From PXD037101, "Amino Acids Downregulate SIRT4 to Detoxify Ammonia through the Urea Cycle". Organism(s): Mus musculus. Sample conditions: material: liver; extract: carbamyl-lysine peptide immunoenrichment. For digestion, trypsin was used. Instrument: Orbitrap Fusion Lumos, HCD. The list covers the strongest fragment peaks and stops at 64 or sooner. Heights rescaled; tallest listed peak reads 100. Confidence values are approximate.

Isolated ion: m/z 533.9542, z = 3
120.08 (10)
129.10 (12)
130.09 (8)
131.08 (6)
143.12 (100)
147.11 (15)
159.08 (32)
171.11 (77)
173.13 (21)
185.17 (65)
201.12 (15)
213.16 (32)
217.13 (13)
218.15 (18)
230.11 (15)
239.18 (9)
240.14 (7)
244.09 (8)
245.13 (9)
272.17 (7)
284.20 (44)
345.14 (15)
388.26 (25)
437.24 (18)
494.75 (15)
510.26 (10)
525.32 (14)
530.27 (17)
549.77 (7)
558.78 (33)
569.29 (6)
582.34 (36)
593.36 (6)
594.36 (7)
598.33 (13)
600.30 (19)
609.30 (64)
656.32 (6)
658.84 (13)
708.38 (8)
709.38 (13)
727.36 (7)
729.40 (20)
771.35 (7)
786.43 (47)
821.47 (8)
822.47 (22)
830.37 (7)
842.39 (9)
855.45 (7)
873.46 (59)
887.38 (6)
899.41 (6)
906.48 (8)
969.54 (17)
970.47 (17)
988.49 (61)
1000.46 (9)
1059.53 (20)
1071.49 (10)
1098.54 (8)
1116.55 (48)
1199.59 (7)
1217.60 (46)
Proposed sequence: AVLVTGADSGFGHGLAK (0.99)
Modified residues: none
Error: -0.6 ppm
Explained intensity: 83%
Bonds covered: 14 of 16
Protein: Estradiol 17-beta-dehydrogenase 2 (Hsd17b2, P51658)
Fragment matches: 147.11 = y1+ +K, 218.15 = y2+ +A, 388.26 = y4+ +GL, 525.32 = y5+ +H, 582.34 = y6+ +G, 729.40 = y7+ +F, 786.43 = y8+ +G, 873.46 = y9+ +S, 437.24 = y9++, 988.49 = y10+ +D, 494.75 = y10++, 1059.53 = y11+ +A, 530.27 = y11++, 1116.55 = y12+ +G, 558.78 = y12++, 1217.60 = y13+ +T, 609.30 = y13++, 658.84 = y14++ +V, 171.11 = b2+ +AV, 284.20 = b3+ +L, 129.10 = y1-H2O+, 130.09 = y1-NH3+, 201.12 = y2-NH3+, 855.45 = y9-H2O+, 970.47 = y10-H2O+, 1098.54 = y12-H2O+, 549.77 = y12-H2O++, 1199.59 = y13-H2O+, 600.30 = y13-H2O++, 594.36 = b7-H2O+, 709.38 = b8-H2O+, 143.12 = a2+, 131.08 = internal TG-CO, 159.08 = internal TG, 185.17 = internal VL-CO, 213.16 = internal VL, 230.11 = internal TGA, 244.09 = internal GAD, 345.14 = internal TGAD, 120.08 = immonium F